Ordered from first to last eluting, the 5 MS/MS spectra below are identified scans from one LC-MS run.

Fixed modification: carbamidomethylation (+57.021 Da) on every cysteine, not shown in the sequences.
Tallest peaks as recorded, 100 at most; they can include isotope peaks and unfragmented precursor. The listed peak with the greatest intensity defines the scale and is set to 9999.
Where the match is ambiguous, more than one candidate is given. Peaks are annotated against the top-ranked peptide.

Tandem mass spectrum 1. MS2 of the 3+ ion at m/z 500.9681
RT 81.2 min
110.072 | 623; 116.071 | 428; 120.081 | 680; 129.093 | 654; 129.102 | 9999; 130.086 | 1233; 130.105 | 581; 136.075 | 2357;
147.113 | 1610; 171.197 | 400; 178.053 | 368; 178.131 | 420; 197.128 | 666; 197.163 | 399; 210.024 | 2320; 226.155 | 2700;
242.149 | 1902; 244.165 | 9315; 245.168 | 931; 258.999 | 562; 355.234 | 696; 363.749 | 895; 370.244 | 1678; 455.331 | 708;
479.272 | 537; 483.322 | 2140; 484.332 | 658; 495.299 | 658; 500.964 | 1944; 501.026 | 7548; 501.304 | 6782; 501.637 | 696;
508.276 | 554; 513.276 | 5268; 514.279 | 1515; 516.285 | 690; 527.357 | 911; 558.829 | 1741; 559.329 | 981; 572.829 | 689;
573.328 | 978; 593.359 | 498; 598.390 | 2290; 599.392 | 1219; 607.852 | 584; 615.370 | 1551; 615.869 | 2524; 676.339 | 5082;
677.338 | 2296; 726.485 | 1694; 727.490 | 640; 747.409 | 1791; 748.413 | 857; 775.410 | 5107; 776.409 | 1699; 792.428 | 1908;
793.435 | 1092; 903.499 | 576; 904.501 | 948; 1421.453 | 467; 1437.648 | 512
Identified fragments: y1+ 147.113, y2+ 244.165, y5+ 527.357, y6+ 598.390, y7+ 726.485, y7++ 363.749, b4+ 513.276, b5+ 676.339, b6+ 775.410, b7+ 903.499, b9++ 516.285, b10++ 572.829, y1-H2O+ 129.102, y1-NH3+ 130.086, y2-H2O+ 226.155, y7-NH3++ 355.234, a6+ 747.409, p+++ 500.964, internal AGL 242.149, internal KAGL 370.244, imm(Y) 136.075, y1-H2O+ iso1 130.105, y2+ iso1 245.168, b4+ iso1 514.279, b10++ iso1 573.328, y6+ iso1 599.392, b5+ iso1 677.338, y7+ iso1 727.490, a6+ iso1 748.413, b6+ iso1 776.409
Top candidate: QRLDYVKAGLLPK
Assignment confidence: 99%
Next best: none found
Calculated monoisotopic mass: 1499.8824 Da; Precursor error: +0.0 ppm; Share of listed intensity explained: 63%; Backbone bonds with an ion: 9 of 12; Stretches of unproven order: Q1-D4

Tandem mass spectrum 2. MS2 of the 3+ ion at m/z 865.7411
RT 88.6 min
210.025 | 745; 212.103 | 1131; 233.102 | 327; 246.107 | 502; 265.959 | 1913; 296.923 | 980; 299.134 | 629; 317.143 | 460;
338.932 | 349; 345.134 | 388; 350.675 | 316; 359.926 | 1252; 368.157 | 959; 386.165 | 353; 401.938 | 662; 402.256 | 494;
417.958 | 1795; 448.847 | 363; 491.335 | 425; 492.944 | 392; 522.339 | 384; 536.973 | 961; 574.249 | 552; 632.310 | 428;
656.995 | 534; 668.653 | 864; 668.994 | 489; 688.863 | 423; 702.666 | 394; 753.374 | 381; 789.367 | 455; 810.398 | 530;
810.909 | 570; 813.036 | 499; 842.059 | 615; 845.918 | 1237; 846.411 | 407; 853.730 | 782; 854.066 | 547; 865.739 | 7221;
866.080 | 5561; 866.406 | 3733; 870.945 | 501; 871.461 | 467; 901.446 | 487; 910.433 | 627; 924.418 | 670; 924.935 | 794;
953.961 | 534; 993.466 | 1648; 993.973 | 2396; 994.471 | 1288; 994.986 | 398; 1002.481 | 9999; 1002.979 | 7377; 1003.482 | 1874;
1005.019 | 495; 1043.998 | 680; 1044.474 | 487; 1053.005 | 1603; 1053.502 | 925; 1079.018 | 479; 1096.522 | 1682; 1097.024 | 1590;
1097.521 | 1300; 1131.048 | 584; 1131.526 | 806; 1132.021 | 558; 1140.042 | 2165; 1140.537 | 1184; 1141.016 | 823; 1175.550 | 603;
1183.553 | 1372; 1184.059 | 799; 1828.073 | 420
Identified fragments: y3+ 402.256, y11++ 632.310, y12++ 688.863, y13++ 753.374, y14++ 810.398, y15++ 845.918, y16++ 910.433, y17++ 953.961, y18++ 1002.481, y19++ 1053.005, y20++ 1096.522, y21++ 1140.042, y22++ 1183.553, y22+++ 789.367, y24+++ 842.059, b4+ 317.143, y16-H2O++ 901.446, y18-H2O++ 993.466, y18-NH3++ 993.973, y19-H2O++ 1043.998, y19-NH3++ 1044.474, y21-H2O++ 1131.048, y21-NH3++ 1131.526, b3-H2O+ 212.103, b4-H2O+ 299.134, b5-H2O+ 386.165, b7-H2O+ 574.249, p+++ 865.739, internal SAS 246.107, p+++ iso1 866.080, y18-NH3++ iso1 994.471, y18++ iso1 1002.979, y18++ iso2 1003.482, y19++ iso1 1053.502, y20++ iso1 1097.024, y20++ iso2 1097.521, y21-NH3++ iso1 1132.021, y21++ iso1 1140.537, y22++ iso1 1184.059
Top candidate: ASASSSTPSEANEISAMERASEARR
Assignment confidence: 99%
Next best: none found
Calculated monoisotopic mass: 2594.1991 Da; Precursor error: +0.9 ppm; Share of listed intensity explained: 70%; Backbone bonds with an ion: 14 of 24; Stretches of unproven order: S2-A3, S15-E22, A23-R25

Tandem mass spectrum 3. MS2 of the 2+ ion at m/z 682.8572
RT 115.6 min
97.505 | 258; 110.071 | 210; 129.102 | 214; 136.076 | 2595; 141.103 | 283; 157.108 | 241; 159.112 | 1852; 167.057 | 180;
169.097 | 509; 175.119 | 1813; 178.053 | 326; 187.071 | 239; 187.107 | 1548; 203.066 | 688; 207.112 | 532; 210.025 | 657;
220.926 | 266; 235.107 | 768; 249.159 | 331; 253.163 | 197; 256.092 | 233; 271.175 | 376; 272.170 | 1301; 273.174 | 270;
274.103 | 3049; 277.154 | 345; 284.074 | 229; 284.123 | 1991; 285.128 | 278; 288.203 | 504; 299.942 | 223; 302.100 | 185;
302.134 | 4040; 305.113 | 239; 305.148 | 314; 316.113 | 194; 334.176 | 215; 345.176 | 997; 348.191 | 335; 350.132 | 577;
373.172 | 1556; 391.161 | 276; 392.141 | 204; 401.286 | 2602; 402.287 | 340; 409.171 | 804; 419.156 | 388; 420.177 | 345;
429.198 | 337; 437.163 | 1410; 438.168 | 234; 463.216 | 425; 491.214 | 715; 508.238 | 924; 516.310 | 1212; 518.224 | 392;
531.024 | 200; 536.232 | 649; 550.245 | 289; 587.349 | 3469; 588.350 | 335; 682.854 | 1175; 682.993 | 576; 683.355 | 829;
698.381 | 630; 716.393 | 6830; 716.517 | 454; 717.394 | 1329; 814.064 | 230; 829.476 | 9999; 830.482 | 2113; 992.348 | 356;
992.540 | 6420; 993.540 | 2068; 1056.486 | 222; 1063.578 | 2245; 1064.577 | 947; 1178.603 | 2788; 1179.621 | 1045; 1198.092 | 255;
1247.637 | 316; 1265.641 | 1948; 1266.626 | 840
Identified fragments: y1+ 175.119, y2+ 288.203, y3+ 401.286, y4+ 516.310, y5+ 587.349, y6+ 716.393, y7+ 829.476, y8+ 992.540, y9+ 1063.578, y10+ 1178.603, y11+ 1265.641, b2+ 187.107, b3+ 302.134, b4+ 373.172, b5+ 536.232, y1-H2O+ 157.108, y2-NH3+ 271.175, y6-H2O+ 698.381, y11-H2O+ 1247.637, b2-H2O+ 169.097, b3-H2O+ 284.123, b5-H2O+ 518.224, a2+ 159.112, a4+ 345.176, a5+ 508.238, p++ 682.854, internal DA 187.071, internal SD 203.066, internal AY-CO 207.112, internal AY 235.107, internal YL-CO 249.159, internal SDA-H2O 256.092, internal SDA 274.103, internal YL 277.154, internal EAD 316.113, internal AYL 348.191, internal DAY 350.132, internal LEAD 429.198, internal SDAY 437.163, internal DAYL 463.216, imm(Y) 136.076, b3-H2O+ iso1 285.128, y3+ iso1 402.287, internal SDAY iso1 438.168, y5+ iso1 588.350, p++ iso1 683.355, y6+ iso1 717.394, y7+ iso1 830.482, y8+ iso1 993.540, y9+ iso1 1064.577
Top candidate: VSDAYLEADILR
Assignment confidence: 99%
Next best: none found
Calculated monoisotopic mass: 1363.6983 Da; Precursor error: +1.1 ppm; Share of listed intensity explained: 86%; Backbone bonds with an ion: 11 of 11; Stretches of unproven order: none

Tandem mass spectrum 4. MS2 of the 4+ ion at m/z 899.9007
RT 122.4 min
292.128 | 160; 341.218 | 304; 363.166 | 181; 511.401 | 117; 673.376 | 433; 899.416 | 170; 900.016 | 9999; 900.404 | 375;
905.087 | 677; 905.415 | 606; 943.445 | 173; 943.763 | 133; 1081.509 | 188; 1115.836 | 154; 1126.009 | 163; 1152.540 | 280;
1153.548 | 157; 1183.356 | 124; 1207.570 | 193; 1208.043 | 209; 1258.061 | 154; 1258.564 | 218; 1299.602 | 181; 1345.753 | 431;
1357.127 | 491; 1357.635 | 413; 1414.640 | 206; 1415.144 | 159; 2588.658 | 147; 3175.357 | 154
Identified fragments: y8+ 1081.509, y9+ 1152.540, y10+ 1299.602, y18++ 1126.009, y19++ 1207.570, y20++ 1258.061, y22++ 1357.127, y22+++ 905.087, y23++ 1414.640, y23+++ 943.445, b3+ 363.166, internal YQ 292.128, y22+++ iso1 905.415, y9+ iso1 1153.548, y20++ iso1 1258.564, y22++ iso1 1357.635, y23++ iso1 1415.144
Top candidate: AYQENYDPTTYSTKHTMEHFAYNWVQTDR
Assignment confidence: 90%
Next best: none found
Calculated monoisotopic mass: 3595.5739 Da; Precursor error: -0.1 ppm; Share of listed intensity explained: 27%; Backbone bonds with an ion: 9 of 28; Stretches of unproven order: A1-Q3, E4-Y6, P8-T9, S12-H19, Y22-R29

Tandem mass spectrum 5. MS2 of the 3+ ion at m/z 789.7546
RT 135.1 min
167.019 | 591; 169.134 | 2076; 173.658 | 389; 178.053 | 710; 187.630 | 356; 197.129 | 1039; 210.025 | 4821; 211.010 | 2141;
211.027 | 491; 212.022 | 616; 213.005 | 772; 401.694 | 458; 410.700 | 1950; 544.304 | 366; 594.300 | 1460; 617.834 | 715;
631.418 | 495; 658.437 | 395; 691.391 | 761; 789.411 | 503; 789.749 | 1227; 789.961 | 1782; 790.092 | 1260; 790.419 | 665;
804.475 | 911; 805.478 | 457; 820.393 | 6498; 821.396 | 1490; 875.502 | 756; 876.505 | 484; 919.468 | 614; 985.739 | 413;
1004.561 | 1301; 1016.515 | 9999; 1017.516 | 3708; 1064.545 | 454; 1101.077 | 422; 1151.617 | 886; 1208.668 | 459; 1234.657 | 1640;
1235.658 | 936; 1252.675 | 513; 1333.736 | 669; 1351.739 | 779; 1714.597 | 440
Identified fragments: y5+ 594.300, y7+ 820.393, y7++ 410.700, y8+ 919.468, y9+ 1016.515, b7+ 691.391, b8+ 804.475, b9+ 875.502, b10+ 1004.561, b11+ 1151.617, b12+ 1252.675, b13+ 1351.739, y7-H2O++ 401.694, b12-H2O+ 1234.657, b12-H2O++ 617.834, b13-H2O+ 1333.736, internal VP-CO 169.134, internal VP 197.129, b8+ iso1 805.478, y7+ iso1 821.396, b9+ iso1 876.505, y9+ iso1 1017.516, b12-H2O+ iso1 1235.658
Top candidate: GLGNVLHIAEFTVPVPESFGQR
Assignment confidence: 90%
Next best: none found
Calculated monoisotopic mass: 2366.2383 Da; Precursor error: +1.6 ppm; Share of listed intensity explained: 67%; Backbone bonds with an ion: 10 of 21; Stretches of unproven order: G1-H7, P16-E17, S18-R22

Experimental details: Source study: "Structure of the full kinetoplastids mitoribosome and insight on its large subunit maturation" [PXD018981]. Organisms in this study: Leishmania tarentolae and Trypanosoma cruzi cruzi. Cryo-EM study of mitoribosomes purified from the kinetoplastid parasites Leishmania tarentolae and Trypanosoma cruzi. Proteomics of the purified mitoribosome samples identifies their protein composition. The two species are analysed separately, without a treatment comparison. Proteins precipitated in cold ammonium acetate/methanol, digested with trypsin, analysed by nanoLC-MS/MS on a Q Exactive Plus with EASY-nanoLC 1000, label-free. Digestion of the proteins employed trypsin.